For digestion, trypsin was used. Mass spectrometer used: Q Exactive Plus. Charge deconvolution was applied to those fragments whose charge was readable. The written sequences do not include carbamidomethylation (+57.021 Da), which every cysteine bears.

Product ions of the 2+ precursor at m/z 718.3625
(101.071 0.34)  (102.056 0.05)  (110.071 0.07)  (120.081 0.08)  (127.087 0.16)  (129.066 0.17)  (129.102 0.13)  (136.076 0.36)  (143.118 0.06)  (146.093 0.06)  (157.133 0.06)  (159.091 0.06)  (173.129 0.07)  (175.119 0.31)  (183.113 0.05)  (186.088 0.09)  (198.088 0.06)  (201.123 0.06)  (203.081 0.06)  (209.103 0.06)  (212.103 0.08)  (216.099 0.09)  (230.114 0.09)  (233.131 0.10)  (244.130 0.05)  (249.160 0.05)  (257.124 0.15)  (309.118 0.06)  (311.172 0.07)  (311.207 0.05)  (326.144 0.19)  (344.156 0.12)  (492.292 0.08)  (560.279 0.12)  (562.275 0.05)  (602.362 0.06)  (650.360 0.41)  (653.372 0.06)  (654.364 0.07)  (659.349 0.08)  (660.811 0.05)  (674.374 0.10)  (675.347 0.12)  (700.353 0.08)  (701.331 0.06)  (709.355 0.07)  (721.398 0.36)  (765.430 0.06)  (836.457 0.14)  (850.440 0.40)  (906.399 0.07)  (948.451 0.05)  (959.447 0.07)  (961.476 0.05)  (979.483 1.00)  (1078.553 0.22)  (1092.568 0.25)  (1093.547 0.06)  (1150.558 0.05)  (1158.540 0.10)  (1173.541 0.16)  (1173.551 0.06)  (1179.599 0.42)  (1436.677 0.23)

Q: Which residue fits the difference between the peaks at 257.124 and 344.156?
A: The distance between the peaks is 87.032, which fits the residue mass of serine (S), 87.032.

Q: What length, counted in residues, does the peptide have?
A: Peptide length = 14 residues.

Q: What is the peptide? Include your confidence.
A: AGQSIEEAGTAFVR (confidence 0.99)

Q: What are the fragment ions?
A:
* 101.071 = a2
* 102.056 = imm(E)
* 120.081 = imm(F)
* 129.066 = b2
* 173.129 = internal SI-28
* 175.119 = y1
* 183.113 = internal SI-18
* 186.088 = internal GQ
* 198.088 = internal QS-18
* 201.123 = internal SI
* 212.103 = internal AGT-18
* 216.099 = internal QS
* 230.114 = internal AGT
* 257.124 = b3
* 326.144 = b4-18
* 344.156 = b4
* 492.292 = y4
* 650.360 = y6
* 709.355 = prec-18(2+)
* 721.398 = y7
* 850.440 = y8
* 961.476 = y9-18
* 979.483 = y9
* 1092.568 = y10
* 1179.599 = y11

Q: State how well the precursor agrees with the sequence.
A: m/z calculated: 718.3624. Resulting error: +0.1 ppm.